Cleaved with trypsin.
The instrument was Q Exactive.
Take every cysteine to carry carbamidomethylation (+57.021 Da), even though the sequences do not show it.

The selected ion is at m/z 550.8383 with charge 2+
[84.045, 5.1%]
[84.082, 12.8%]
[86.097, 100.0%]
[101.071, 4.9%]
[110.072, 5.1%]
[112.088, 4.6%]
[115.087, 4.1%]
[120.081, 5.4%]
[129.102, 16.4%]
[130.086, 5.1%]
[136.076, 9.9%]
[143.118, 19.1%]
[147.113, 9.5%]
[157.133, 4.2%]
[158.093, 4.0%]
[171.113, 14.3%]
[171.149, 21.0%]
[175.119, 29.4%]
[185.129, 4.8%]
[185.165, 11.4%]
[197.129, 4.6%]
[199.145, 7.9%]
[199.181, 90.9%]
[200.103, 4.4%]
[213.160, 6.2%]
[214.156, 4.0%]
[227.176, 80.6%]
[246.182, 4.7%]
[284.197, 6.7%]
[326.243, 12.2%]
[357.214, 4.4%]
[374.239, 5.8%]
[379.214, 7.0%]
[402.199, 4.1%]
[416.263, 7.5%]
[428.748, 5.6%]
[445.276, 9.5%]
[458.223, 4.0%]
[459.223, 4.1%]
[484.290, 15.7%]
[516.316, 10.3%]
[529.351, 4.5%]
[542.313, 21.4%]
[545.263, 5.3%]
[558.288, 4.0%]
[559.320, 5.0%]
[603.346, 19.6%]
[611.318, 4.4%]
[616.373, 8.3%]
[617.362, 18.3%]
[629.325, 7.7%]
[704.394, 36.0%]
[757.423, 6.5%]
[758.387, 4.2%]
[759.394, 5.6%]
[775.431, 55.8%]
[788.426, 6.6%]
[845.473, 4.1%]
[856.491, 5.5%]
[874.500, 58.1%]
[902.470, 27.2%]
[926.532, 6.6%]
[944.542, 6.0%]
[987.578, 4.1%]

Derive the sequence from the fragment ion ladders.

Since the precursor at m/z 550.8383 has charge 2+, its neutral mass is 1099.662 Da.

y ladder (C-terminus first), start = water + proton (19.018):
y1 147.113: +128.095 = K
y2 246.182: +99.069 = V
y3 374.239: +128.057 = Q
y4 445.276: +71.037 = A
y5 516.316: +71.040 = A
y6 603.346: +87.030 = S
y7 704.394: +101.048 = T
y8 775.431: +71.037 = A
y9 874.500: +99.069 = V
y10 987.578: +113.078 = L/I
Step from the last y ion to MH+: 113.09 = L/I

With a proton (1.007) as the starting point, the b ladder from the N-terminus reads:
b2 227.176: +226.169 = perhaps L/I + L/I
b3 326.243: +99.067 = V

matched_peptide = LLVATSAAQVK; calculated_mass = 1099.660 Da. The masses do not tell L from I, so that choice is not read from the ladders.

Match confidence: 99%
Identified fragments: 84.05 imm Q-NH3, 84.08 imm K-NH3, 86.10 imm L/I, 101.07 imm Q, 129.10 y1-H2O, 130.09 y1-NH3, 143.12 internal VA-CO, 147.11 y1, 171.11 internal VA, 185.17 internal LV-CO, 199.18 a2, 200.10 internal AQ, 213.16 internal LV, 227.18 b2, 246.18 y2, 284.20 internal LVA, 326.24 b3, 357.21 y3-NH3, 374.24 y3, 379.21 y8-H2O 2+, 428.75 y9-H2O 2+, 445.28 y4, 516.32 y5, 603.35 y6, 704.39 y7, 757.42 y8-H2O, 775.43 y8, 856.49 y9-H2O, 874.50 y9, 987.58 y10